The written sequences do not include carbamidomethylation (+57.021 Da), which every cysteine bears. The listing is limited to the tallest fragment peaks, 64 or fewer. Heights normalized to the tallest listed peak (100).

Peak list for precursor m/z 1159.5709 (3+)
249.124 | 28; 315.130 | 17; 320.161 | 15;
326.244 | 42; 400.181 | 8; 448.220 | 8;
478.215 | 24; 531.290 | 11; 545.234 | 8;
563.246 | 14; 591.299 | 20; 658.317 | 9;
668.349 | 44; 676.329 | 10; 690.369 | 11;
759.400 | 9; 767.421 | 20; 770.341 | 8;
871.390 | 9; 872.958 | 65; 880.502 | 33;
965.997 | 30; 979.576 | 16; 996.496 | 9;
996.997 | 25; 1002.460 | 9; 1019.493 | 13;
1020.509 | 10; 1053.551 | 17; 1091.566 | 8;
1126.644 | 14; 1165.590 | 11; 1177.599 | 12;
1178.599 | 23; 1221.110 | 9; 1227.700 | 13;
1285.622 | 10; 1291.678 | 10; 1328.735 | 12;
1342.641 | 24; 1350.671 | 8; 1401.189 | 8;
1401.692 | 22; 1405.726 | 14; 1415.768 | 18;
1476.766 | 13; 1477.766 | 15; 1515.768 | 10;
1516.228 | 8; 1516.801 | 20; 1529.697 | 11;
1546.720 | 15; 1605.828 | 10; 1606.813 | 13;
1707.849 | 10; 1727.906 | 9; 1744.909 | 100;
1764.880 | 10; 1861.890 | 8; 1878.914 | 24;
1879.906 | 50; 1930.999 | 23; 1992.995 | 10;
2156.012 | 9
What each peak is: y4 531.290, y5 +H 668.349, y6 +V 767.421, y7 +L 880.502, y8 +V 979.576, y9 +F 1126.644, y10 +T 1227.700, y11 +T 1328.735, y12 +S 1415.768, y13 +T 1516.801, y15 +PM 1744.909, y15^2+ 872.958, y16 +W 1930.999, y16^2+ 965.997, y20^2+ 1165.590, y23^2+ +NQQ 1350.671, y24^2+ +T 1401.189, b2 +TF 249.124, b3 +A 320.161, b4 +Q 448.220, b5 +D 563.246, b6 +L 676.329, b9 +TNQ 1019.493, b14 1546.720, y21-17^2+ 1221.110, b5-18 545.234, b6-18 658.317, b9-17 1002.460, b14-17 1529.697, internal AQD 315.130, internal GENV 400.181, b9 iso1 1020.509, y24^2+ iso1 1401.692
Candidate: TFAQDLTNQQGENVWPMTSTTFVLVHQQQK
Conf.: 99%
Competing matches: none
PTMs: none | Molecular formula: C153H234N42O49S | Calculated monoisotopic mass: 3475.6831 Da | Share of listed intensity explained: 58% | From protein: Phosphate-binding protein PstS (pstS, A0A6L9JV69) | Residues: 261-290 | Order not fixed by the main ion series: T1-F2, N8-Q9, G11-V14, P16-M17, Q27-K30

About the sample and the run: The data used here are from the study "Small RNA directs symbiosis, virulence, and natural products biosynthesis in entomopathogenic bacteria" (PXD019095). The sample was taken from Photorhabdus laumondii. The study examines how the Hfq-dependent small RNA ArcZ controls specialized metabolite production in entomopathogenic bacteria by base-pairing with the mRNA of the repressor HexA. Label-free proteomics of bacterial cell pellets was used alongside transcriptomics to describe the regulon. Proteolysis was carried out with trypsin. The data come from Q Exactive.